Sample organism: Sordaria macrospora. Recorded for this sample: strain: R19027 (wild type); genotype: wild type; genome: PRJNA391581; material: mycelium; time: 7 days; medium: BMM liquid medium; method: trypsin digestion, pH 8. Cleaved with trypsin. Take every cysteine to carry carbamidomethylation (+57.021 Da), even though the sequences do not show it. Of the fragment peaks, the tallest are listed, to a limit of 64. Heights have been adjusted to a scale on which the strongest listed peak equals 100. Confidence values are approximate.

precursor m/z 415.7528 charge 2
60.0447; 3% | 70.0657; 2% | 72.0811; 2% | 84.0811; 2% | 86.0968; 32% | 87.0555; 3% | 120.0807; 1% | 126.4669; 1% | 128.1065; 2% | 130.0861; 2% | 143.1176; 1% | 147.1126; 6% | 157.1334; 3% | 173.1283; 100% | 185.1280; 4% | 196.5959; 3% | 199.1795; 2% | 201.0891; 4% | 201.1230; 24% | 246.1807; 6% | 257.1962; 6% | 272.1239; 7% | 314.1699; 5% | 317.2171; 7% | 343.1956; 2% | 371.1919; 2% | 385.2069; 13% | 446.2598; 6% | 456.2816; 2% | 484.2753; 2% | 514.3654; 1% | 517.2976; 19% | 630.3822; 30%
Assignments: 147.11 -> y1 | 246.18 -> y2 | 317.22 -> y3 | 446.26 -> y4 | 517.30 -> y5 | 630.38 -> y6 | 201.12 -> b2 | 130.09 -> y1-NH3 | 60.04 -> a1 | 173.13 -> a2 | 157.13 -> internal LA-CO | 185.13 -> internal LA | 272.12 -> internal AEA | 314.17 -> internal LAE | 371.19 -> internal AEAV | 385.21 -> internal LAEA | 72.08 -> immonium V | 84.08 -> immonium K-NH3 | 86.10 -> immonium L/I
Leading candidate: SLLAEAVK
Estimated probability: 99%
Competing matches: none close
PTMs: none
Chemical formula: C37H67N9O12
Calculated monoisotopic mass: 829.4909 Da
Precursor mass error: +0.2 ppm
Matched intensity: 89%
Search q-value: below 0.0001
Taxon: Sordaria macrospora
Observed mass: 829.491 Da
Order not shown by the fragments: S1-L2